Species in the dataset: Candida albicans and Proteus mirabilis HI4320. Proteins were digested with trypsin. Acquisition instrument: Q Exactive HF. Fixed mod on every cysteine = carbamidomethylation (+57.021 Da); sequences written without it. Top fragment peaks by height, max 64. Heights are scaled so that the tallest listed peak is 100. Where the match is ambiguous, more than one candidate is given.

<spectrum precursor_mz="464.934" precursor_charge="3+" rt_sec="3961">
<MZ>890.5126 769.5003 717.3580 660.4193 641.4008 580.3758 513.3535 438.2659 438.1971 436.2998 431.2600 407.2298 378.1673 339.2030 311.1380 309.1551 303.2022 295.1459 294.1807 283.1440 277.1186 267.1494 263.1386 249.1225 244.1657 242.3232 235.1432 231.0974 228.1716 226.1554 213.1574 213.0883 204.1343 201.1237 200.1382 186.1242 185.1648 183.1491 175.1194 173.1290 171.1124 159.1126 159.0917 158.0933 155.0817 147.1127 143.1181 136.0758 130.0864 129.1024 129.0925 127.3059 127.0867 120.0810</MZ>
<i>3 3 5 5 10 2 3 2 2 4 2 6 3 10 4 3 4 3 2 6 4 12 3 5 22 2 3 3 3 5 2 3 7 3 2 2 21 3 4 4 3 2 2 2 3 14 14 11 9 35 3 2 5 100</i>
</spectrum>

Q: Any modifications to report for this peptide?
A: None.

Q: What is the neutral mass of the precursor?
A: Result 1391.780 Da; calc: (m/z − 1.00728) × 3.

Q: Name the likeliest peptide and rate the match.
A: FFETVKPLQVGK
Estimated confidence: very high

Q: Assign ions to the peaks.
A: 147.1127 (y1), 204.1343 (y2), 303.2022 (y3), 431.2600 (y4), 641.4008 (y6), 769.5003 (y7), 295.1459 (b2), 129.1024 (y1-H2O), 130.0864 (y1-NH3), 186.1242 (y2-H2O), 267.1494 (a2), 173.1290 (internal TV-CO), 201.1237 (internal TV), 213.0883 (internal ET-H2O), 226.1554 (internal KP), 228.1716 (internal VK), 231.0974 (internal ET), 249.1225 (internal FE-CO), 277.1186 (internal FE), 339.2030 (internal PLQ), 378.1673 (internal FET), 120.0810 (immonium F)

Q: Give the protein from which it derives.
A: serine-type D-Ala-D-Ala carboxypeptidase (dacA, B4EV04, Proteus mirabilis), residues 291 to 302.

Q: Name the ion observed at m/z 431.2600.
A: m/z 431.2600 represents y4, namely the last 4 residues (QVGK), charge 1+.

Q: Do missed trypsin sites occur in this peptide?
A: There are none.

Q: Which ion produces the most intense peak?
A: The annotation at m/z 120.0810 is immonium F, which stands for the immonium ion of phenylalanine.